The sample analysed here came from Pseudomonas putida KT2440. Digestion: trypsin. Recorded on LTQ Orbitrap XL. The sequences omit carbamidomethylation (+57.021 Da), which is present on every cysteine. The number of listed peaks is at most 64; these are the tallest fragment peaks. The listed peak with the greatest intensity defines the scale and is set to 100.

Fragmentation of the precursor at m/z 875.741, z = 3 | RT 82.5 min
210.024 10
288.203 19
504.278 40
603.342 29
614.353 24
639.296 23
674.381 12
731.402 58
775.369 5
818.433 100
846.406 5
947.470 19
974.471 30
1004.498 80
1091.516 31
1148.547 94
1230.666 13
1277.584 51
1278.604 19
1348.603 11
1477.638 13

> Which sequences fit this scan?
MKVSGGSQAQSTDAEGSGESGAVSELR, probability 99%

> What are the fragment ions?
  288.203 y2
  504.278 y4
  603.342 y5
  674.381 y6
  731.402 y7
  818.433 y8
  947.470 y9
  1004.498 y10
  1091.516 y11
  1148.547 y12
  775.369 b8
  846.406 b9
  974.471 b10
  1277.584 b13
  639.296 b13²⁺
  1348.603 b14
  1477.638 b15

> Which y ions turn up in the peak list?
y2, y4, y5, y6, y7, y8, y9, y10, y11 and y12.

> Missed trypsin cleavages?
missed=1; after K2.

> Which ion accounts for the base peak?
The signal at m/z 818.433 corresponds to y8, namely the last 8 residues (SGAVSELR), charge 1+.

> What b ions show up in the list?
b8, b9, b10, b13, b14 and b15.